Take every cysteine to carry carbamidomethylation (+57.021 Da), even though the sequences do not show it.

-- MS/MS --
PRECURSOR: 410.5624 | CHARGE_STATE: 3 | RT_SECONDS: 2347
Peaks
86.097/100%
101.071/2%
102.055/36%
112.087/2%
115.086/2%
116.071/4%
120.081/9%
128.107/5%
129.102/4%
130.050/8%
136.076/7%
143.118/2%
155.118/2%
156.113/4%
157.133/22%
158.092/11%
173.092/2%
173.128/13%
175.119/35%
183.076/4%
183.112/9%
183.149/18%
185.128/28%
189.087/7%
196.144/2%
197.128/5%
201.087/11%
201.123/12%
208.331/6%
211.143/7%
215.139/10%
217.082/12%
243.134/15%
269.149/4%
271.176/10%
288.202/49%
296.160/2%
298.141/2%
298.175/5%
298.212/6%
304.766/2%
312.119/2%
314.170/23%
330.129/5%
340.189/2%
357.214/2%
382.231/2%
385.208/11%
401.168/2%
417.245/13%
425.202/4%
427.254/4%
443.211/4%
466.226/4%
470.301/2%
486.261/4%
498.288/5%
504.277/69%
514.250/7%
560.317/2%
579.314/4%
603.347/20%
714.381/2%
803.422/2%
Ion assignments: y1 +R 175.12; y2 +L 288.20; y3 +E 417.25; y4 +S 504.28; y5 +V 603.35; y7 +AE 803.42; b2 +LA 185.13; b3 +L 298.21; b4 +E 427.25; b5 +A 498.29; y1-NH3 158.09; y2-NH3 271.18; y4-H2O 486.26; y6-H2O 714.38; a2 157.13; int(EA-CO) 173.09; int(EA-H2O) 183.08; int(SE-CO) 189.09; int(EA) 201.09; int(LE-CO) 215.14; int(SE) 217.08; int(LE) 243.13; int(ALE-H2O) 296.16; int(EAE-H2O) 312.12; int(ALE) 314.17; int(EAE) 330.13; int(ALEA) 385.21; int(LEAE) 443.21; L/I immonium 86.10; E immonium 102.06; R-NH3 immonium 112.09
Best match: LALEAEVSELR
Confidence: high, 99%
Chemical formula: C53H92N14O19; Theoretical neutral mass: 1228.6663 Da; Explained intensity: 77%; Cleavages seen: 9 of 10; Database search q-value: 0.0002; Source protein: Myosin-14 (MYH14, Q7Z406); Protein's organism: Homo sapiens; Measured neutral mass: 1228.665 Da; Residues the ladder does not order: L1-A2

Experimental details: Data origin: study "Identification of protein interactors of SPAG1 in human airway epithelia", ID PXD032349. The sample is from Homo sapiens. SPAG1 immunoprecipitates were run briefly into SDS-PAGE, reduced, alkylated and digested with trypsin in gel, then desalted on C18. They were analysed by nanoLC (C18, 120 min) on a Q Exactive HF with data-dependent top-15 HCD. The proteins had been digested by trypsin. Acquisition: HCD on Q Exactive HF.